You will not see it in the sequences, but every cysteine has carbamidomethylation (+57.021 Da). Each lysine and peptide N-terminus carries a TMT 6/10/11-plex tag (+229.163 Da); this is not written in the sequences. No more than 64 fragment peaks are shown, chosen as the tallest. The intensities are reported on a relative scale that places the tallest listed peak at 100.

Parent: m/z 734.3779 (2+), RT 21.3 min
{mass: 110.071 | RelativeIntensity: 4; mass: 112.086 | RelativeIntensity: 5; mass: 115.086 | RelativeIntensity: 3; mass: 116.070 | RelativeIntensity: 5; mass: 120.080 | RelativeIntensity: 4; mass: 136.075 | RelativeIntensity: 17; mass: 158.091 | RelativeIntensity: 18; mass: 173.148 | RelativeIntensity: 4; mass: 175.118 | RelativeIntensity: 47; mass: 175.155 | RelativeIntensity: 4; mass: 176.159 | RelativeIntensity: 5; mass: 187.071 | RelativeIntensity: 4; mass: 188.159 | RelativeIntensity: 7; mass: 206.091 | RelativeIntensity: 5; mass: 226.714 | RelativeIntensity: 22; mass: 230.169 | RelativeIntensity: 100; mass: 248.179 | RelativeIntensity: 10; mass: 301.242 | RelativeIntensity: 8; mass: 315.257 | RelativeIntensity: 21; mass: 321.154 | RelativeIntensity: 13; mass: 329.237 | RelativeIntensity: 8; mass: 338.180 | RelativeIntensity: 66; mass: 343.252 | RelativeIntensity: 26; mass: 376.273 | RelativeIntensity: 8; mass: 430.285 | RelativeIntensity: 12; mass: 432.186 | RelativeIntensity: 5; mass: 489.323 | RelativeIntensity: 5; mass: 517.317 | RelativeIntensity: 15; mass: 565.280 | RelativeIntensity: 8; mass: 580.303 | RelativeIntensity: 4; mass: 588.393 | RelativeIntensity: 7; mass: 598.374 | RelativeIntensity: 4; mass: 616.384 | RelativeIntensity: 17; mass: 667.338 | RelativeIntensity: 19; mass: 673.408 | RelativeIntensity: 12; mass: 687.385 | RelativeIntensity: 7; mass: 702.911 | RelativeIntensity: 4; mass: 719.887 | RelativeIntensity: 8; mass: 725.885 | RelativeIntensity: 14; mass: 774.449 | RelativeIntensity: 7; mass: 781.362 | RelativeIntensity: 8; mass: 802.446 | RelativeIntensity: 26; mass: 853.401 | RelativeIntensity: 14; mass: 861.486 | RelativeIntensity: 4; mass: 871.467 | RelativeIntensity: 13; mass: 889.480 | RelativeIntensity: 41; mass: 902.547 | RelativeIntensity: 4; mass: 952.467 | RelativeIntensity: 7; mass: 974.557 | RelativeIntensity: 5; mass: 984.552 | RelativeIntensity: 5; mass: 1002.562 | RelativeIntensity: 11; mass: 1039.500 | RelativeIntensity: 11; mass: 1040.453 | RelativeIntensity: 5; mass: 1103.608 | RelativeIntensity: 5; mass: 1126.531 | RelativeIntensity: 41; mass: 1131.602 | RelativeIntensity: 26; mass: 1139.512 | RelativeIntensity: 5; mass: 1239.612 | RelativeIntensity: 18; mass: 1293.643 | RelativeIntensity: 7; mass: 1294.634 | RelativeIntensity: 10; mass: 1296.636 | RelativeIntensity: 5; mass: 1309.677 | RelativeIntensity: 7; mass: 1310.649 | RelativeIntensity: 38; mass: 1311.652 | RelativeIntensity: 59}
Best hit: VVSGDFCEGIR (0.90)
Precursor mass error: +1.5 ppm | Bond coverage: 4 of 10 | Observed mass: 1466.741 Da
Fragment matches: 175.12 (y1 +R) | 781.36 (y6) | 1040.45 (y9 +SGD) | 1139.51 (y10 +V) | 329.24 (b1 +V) | 687.39 (b5) | 1293.64 (b10) | 158.09 (y1-NH3) | 301.24 (a1) | 112.09 (R-NH3 immonium) | 120.08 (F immonium) | 230.17 (intact tag) | 1294.63 (b10 iso1)
Another precursor seems to contribute: LSSVGESIEYR/2 at m/z 734.89, with 338.18 (y2) | 430.29 (b2) | 517.32 (b3) | 580.30 (y4) | 616.38 (b4) | 667.34 (y5) | 673.41 (b5) | 802.45 (b6) | 853.40 (y7) | 889.48 (b7) | 952.47 (y8) | 1002.56 (b8) | 1039.50 (y9) | 1126.53 (y10) | 1131.60 (b9)

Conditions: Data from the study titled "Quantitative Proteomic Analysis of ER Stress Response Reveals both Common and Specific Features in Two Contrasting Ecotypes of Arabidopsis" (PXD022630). Source species: Arabidopsis thaliana. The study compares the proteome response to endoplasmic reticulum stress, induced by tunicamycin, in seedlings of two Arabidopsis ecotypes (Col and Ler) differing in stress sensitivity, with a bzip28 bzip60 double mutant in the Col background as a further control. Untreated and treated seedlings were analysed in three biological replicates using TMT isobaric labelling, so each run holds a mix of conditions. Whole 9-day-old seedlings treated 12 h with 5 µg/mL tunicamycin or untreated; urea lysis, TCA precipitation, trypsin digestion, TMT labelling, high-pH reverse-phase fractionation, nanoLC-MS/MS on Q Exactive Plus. Conditions of this sample: material: whole seedlings. Digestion: trypsin. The peptide ions were fragmented by HCD.